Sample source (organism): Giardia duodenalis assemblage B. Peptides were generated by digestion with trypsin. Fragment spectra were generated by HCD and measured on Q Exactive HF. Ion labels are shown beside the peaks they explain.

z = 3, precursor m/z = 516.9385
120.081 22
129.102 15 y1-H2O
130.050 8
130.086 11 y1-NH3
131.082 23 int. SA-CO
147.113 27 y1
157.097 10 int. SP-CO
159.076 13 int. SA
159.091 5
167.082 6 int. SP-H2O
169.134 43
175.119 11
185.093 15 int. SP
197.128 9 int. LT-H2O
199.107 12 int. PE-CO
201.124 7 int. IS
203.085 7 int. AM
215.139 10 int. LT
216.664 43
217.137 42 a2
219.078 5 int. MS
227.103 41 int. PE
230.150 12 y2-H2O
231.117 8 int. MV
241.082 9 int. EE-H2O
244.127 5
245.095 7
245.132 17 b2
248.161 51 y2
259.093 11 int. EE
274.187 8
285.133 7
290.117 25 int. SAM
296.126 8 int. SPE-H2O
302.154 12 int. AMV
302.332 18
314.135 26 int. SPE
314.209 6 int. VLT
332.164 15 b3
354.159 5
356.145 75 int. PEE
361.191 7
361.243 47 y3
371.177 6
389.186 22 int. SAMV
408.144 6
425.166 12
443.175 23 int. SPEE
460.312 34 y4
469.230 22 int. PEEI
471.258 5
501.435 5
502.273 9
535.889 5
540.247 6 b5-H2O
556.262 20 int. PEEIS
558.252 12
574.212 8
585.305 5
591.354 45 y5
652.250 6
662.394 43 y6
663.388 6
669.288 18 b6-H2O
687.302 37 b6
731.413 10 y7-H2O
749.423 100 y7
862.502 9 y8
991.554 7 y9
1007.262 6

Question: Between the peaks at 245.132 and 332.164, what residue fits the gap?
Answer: They sit 87.032 apart, and that matches serine (S) (residue mass 87.032).

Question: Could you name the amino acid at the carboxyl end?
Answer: K, that is, lysine.

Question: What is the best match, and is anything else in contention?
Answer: IMSPEEISAMVLTK (confidence 0.99)